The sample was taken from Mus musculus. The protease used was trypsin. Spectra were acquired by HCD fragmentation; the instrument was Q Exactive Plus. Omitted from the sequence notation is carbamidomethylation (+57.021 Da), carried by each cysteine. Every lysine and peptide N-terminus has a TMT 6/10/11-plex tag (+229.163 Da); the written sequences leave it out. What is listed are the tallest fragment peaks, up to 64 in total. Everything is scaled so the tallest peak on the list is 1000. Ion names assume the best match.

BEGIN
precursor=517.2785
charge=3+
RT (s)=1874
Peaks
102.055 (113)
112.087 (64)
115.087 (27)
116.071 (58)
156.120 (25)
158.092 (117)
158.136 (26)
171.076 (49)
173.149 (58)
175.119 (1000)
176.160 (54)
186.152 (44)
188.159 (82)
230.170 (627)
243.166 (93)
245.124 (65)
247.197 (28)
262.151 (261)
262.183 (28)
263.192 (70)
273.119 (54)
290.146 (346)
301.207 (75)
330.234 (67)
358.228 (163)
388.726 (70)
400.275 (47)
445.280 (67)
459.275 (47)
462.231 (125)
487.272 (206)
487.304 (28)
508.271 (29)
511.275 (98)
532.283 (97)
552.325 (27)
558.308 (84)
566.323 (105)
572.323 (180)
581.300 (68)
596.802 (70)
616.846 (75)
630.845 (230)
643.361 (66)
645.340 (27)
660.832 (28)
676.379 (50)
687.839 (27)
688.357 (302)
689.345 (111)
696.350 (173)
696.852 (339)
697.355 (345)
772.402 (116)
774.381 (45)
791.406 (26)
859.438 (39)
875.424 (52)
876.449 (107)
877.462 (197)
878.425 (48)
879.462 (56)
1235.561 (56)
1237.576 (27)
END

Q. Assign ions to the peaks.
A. 175.12 y1+, 290.15 y2+, 388.73 y4++, 532.28 y7++, 596.80 y8++, 358.23 b1+, 487.27 b2+, 558.31 b3+, 645.34 b4+, 774.38 b5+, 566.32 b6++, 630.85 b7++, 688.36 b8++, 158.09 y1-NH3+, 273.12 y2-NH3+, 330.23 a1+, 459.28 a2+, 511.28 precursor-H2O+++, 487.30 int. EK, 102.06 imm. E, 112.09 imm. R-NH3, 230.17 intact tag

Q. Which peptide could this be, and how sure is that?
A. QEASEKEDR (99%)

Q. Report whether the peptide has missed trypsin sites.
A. 1, namely after K6.

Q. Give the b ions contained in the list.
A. b1, b2, b3, b4, b5, b6, b7 and b8.

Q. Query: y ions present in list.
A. y1, y2, y4, y7 and y8.

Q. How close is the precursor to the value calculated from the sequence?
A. The m/z calculates to 517.2789, so the error is -0.8 ppm.